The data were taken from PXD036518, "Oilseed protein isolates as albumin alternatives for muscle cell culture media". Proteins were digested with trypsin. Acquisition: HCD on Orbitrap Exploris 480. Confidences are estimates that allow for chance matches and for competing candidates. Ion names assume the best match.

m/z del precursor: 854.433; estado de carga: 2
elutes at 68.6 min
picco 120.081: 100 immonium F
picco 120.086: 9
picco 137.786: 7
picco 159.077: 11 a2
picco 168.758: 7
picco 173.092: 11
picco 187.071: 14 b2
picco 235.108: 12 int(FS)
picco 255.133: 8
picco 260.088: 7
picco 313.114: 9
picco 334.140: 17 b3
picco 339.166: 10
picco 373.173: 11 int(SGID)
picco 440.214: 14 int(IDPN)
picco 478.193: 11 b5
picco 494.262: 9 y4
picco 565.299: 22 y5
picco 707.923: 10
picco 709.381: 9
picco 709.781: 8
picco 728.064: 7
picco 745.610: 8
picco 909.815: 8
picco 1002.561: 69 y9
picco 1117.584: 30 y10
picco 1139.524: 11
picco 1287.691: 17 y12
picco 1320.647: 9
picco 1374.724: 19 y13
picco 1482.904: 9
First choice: N(deam)AFSGIDPNIIAEAFK
Posterior probability: 95%
PTMs: deamidation on N1
Formula: C78H118N18O25
Matched intensity: 71%
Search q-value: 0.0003
Species: Brassica napus
Precursor neutral mass: 1706.851 Da